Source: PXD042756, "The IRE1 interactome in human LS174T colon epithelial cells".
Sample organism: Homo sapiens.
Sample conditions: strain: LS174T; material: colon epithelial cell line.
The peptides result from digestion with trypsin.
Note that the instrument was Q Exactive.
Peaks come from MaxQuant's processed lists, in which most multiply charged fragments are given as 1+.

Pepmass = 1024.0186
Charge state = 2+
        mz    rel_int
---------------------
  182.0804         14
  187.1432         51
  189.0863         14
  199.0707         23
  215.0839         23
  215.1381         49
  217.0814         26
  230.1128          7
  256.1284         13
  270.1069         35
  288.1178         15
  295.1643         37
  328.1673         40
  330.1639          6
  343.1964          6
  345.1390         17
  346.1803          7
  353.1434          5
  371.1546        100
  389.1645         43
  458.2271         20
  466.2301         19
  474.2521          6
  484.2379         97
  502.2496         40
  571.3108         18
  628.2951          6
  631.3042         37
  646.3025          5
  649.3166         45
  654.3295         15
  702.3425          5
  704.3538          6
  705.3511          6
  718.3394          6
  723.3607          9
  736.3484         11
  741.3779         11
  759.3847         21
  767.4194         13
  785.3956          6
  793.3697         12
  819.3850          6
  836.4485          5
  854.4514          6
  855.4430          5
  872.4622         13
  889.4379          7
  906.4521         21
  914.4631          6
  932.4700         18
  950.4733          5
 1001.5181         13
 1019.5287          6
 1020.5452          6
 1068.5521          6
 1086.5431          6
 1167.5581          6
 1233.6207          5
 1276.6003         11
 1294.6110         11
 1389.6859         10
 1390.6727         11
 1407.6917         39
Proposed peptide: DTATLFSTLDTQLLMTLY
Match probability: 0.99
PTMs: none
Molecular formula: C92H147N19O31S
Theoretical neutral mass: 2046.0231 Da
Share of listed intensity explained: 72%
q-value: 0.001
Termini: one end was not made by the enzyme
Order not shown by the fragments: D1-T2, T8-L9, D10-Q12, L14-T16
Annotated peaks: b4-H2O 371.1546; b5-H2O 484.2379; TL-CO internal 187.1432; TL internal 215.1381; b6 649.3166; b4 389.1645; b5 502.2496; LMT-H2O internal 328.1673; b13 1407.6917; b6-H2O 631.3042; y2 295.1643; b3-H2O 270.1069; b2 217.0814; b2-H2O 199.0707; b9-H2O 932.4700; DTQ internal 345.1390; b3 288.1178; y1 182.0804; a2 189.0863; b7 736.3484; b13-NH3 1390.6727; b12-H2O 1276.6003; b12 1294.6110; b13-H2O 1389.6859; LMT internal 346.1803; TQ internal 230.1128; a5 474.2521; TLD internal 330.1639; TQL internal 343.1964; b7-H2O 718.3394; b8-H2O 819.3850; b9 950.4733